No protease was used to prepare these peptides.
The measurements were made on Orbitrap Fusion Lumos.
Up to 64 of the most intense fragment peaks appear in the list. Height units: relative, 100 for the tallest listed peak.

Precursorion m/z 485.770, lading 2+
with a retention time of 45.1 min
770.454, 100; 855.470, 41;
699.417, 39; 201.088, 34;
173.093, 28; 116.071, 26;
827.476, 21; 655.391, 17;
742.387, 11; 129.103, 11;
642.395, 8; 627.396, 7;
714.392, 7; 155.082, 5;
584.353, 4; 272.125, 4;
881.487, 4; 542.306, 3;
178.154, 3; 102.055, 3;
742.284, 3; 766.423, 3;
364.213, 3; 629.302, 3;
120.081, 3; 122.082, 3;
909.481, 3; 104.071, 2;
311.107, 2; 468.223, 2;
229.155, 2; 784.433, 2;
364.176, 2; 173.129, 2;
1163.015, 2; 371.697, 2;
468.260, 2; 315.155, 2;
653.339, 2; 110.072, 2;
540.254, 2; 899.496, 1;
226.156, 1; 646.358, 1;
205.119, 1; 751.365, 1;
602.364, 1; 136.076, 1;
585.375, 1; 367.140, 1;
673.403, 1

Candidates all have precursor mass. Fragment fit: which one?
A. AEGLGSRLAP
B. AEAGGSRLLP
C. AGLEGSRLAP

AEAGGSRLLP, listed as B.

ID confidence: 0.99
Fragment matches:
- 102.06: E immonium
- 116.07: y1+
- 173.09: a2+
- 201.09: b2+
- 229.16: y2+
- 272.13: b3+
- 315.16: b7++
- 371.70: b8++
- 585.38: y5+
- 629.30: b7+
- 642.40: y6+
- 699.42: y7+
- 714.39: a8+
- 742.39: b8+
- 770.45: y8+
- 827.48: a9+
- 855.47: b9+
- 881.49: y9-H2O+
- 899.50: y9+